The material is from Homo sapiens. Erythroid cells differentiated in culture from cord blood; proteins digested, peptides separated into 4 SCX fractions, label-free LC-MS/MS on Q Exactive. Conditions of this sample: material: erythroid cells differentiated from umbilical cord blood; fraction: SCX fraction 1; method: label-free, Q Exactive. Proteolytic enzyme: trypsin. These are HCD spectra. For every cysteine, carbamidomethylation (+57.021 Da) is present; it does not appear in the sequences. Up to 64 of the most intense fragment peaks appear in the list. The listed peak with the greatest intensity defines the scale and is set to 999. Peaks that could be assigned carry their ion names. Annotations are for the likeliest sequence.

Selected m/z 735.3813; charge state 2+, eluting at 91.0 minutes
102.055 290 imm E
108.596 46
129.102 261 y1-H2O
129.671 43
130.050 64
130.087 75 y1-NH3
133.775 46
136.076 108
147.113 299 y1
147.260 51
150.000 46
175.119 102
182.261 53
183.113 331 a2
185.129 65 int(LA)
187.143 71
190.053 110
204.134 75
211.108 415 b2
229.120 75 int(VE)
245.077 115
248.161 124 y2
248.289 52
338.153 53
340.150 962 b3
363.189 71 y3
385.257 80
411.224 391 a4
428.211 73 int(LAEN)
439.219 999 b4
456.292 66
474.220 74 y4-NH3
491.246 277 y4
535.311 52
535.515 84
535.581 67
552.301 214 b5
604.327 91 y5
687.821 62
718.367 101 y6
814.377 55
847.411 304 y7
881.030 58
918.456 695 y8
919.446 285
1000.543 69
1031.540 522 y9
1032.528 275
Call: (pyro)-QVEVLAENIQDTK
Estimated probability: 99%
Chemical formula: C63H104N16O24; Bonds covered: 11 of 12; From protein: ATPase family AAA domain-containing protein 5 (ATAD5, Q96QE3); Location: 164-176; Precursor neutral mass: 1468.748 Da; Order not shown by the fragments: Q1-V2